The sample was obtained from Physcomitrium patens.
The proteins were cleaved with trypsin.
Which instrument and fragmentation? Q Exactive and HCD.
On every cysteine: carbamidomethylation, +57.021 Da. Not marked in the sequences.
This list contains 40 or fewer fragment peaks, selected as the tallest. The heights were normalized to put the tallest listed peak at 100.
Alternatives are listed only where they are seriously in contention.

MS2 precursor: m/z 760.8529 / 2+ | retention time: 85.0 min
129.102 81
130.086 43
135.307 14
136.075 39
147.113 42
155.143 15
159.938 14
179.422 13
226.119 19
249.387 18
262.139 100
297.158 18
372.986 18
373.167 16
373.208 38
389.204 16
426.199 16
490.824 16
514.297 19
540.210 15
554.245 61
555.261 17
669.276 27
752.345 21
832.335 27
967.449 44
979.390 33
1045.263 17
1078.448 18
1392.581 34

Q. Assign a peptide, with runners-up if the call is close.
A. KGEQVFYDYEDK (almost certain, 99%)

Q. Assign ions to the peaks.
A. 129.102 = y1-H2O; 130.086 = y1-NH3; 136.075 = immonium Y; 147.113 = y1; 262.139 = y2; 297.158 = b3-H2O; 373.167 = y3-H2O; 426.199 = b4-NH3; 554.245 = y4; 669.276 = y5; 832.335 = y6; 967.449 = b8; 1392.581 = y11

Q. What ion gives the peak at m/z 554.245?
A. At m/z 554.245: y4, corresponding to the last 4 residues (YEDK), charge 1+.